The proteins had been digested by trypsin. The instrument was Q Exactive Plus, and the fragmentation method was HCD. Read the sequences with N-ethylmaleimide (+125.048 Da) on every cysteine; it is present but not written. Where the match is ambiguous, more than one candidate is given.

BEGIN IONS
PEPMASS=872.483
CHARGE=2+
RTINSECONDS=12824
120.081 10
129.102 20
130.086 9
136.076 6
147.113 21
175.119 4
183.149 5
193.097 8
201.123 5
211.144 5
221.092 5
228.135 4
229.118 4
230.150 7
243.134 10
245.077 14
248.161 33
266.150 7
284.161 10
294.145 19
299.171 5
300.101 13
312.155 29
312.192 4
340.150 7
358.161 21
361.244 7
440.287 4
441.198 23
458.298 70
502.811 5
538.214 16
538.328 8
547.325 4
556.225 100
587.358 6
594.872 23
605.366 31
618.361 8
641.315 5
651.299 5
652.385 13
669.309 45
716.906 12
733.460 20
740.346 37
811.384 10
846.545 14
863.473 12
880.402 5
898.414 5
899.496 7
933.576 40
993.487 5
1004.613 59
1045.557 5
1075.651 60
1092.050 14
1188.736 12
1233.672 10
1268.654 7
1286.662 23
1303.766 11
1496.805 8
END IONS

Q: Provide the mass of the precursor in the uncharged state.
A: By the relation M = (m/z − 1.00728) × 2, M is 1742.951 Da.

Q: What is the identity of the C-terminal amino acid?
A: K (lysine).

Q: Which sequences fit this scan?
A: (-17.03)-QSIEDLAASLKFPLTK (prob. 99%)

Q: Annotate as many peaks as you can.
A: 147.113 y1 | 248.161 y2 | 361.244 y3 | 458.298 y4 | 605.366 y5 | 733.460 y6 | 846.545 y7 | 933.576 y8 | 1004.613 y9 | 502.811 y9^2 | 1075.651 y10 | 538.328 y10^2 | 1188.736 y11 | 594.872 y11^2 | 1303.766 y12 | 652.385 y12^2 | 716.906 y13^2 | 312.155 b3 | 441.198 b4 | 556.225 b5 | 669.309 b6 | 740.346 b7 | 811.384 b8 | 898.414 b9 | 1286.662 b12 | 1496.805 b14 | 129.102 y1-18 | 130.086 y1-17 | 230.150 y2-18 | 440.287 y4-18 | 587.358 y5-18 | 294.145 b3-18 | 538.214 b5-18 | 651.299 b6-18 | 880.402 b9-18 | 993.487 b10-18 | 1268.654 b12-18 | 284.161 a3 | 641.315 a6 | 863.473 precursor-18^2 | 183.149 internal-PL-28 | 201.123 internal-SI | 211.144 internal-PL | 229.118 internal-DL | 243.134 internal-IE | 245.077 internal-ED | 312.192 internal-PLT | 340.150 internal-IED-18 | 358.161 internal-IED | 120.081 immonium F

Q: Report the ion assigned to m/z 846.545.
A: The peak at m/z 846.545 is y7: the last 7 residues (LKFPLTK), charge 1+.